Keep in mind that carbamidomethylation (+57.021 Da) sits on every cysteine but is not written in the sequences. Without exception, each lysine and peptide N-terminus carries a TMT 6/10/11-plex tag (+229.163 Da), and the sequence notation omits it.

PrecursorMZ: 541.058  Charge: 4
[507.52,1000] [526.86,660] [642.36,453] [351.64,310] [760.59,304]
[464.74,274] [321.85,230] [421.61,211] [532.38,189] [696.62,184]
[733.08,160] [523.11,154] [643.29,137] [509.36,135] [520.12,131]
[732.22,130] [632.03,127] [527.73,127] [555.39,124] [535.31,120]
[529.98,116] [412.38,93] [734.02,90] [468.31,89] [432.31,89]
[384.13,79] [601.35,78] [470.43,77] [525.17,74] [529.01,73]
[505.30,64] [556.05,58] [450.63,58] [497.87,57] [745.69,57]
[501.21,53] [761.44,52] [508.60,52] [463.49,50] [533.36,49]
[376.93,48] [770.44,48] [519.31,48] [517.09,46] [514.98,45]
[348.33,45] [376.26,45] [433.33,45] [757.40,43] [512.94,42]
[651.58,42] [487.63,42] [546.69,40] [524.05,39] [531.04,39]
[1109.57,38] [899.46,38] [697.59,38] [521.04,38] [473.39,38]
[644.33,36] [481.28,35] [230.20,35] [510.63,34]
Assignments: b6(2+) (526.86), y5 (642.36), b10(2+) (760.59), b9(3+) (464.74), y5(2+) (321.85), b8(3+) (421.61), b9(2+) (696.62), y5+i (643.29), b8(2+) (632.03), y9(2+) (555.39), y3 (432.31), y6 (770.44), b5(2+) (348.33), y9 (1109.57), y7 (899.46)
Call: HGAAEKPIEQPIQER - confident
Mods: only the fixed ones
Chemical formula: C89[13C]8H159N25[15N]2O28
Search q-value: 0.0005
From protein: Acyl-CoA synthetase family member 3 (Acsf3, D3ZUX7)
Protein positions: 259-273
Termini: one end was not made by the enzyme

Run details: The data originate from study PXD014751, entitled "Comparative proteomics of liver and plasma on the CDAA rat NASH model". Organism: Rattus norvegicus. Rats were fed a choline-deficient L-amino acid-defined (CDAA) diet with cholesterol to induce NASH or a choline-supplemented (CSAA) control diet, and liver and plasma were profiled by TMT proteomics at 12 weeks to find fibrosis-predictive plasma biomarkers. Healthy and diseased animals were distributed equally across TMT plexes, and the results were integrated with liver RNA-Seq and histology. The sample: strain: Han Wistar (RjHan:WI); time: 12 weeks on diet; diet: CDAA and CSAA animals mixed in one TMT plex. Proteolytic enzyme: trypsin. Fragment spectra were generated by CID and measured on Orbitrap Fusion Lumos. Expect fragment mass errors of up to 0.5 m/z.